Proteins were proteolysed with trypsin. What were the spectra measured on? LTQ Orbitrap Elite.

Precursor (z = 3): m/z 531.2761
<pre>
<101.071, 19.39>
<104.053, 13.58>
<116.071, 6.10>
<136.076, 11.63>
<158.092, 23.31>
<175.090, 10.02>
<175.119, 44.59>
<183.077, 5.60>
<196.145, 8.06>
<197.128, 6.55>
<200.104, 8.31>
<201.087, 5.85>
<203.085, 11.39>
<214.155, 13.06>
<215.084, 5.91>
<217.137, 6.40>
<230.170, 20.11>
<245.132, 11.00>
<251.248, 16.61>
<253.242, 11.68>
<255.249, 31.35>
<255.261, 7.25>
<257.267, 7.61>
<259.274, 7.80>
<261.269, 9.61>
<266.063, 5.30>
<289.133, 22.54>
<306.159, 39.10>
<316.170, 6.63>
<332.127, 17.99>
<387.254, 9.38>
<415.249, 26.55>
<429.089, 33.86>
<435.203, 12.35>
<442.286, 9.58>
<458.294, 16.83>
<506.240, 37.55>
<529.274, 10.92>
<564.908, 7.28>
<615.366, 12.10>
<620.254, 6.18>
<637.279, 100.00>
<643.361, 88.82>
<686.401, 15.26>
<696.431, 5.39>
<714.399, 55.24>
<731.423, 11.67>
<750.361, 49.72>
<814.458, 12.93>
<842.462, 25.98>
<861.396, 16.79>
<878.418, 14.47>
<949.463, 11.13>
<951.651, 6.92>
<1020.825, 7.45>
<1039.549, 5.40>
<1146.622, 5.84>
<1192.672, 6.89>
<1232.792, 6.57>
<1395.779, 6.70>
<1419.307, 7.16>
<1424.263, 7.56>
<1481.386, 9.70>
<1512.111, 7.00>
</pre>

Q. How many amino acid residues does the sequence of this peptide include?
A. Residues: 12.

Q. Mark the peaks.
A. 637.28 = y5; 643.36 = b4; 714.40 = b5; 750.36 = y6; 175.12 = y1; 306.16 = y2; 506.24 = y4; 415.25 = b2; 842.46 = b6; 158.09 = y1-NH3; 289.13 = y2-NH3; 230.17 = cleaved tag; 101.07 = immonium Q; 332.13 = int MAE; 861.40 = y7-NH3; 686.40 = a5; 878.42 = y7; 104.05 = immonium M; 814.46 = a6; 435.20 = y3; 615.37 = a4; 203.09 = int MA; 949.46 = y8; 245.13 = int IM; 175.09 = int MA-CO; 387.25 = a2; 200.10 = int AQ; 316.17 = int IMA; 217.14 = int IM-CO; 620.25 = y5-NH3; 201.09 = int AE; 183.08 = int AE-H2O

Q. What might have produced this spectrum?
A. [TMT6plex]-GQDLAQIMAEMR 99%

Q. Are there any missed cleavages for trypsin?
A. Missed sites: 0.

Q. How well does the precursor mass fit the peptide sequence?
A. The calculated m/z is 531.2760, so the error is +0.2 ppm.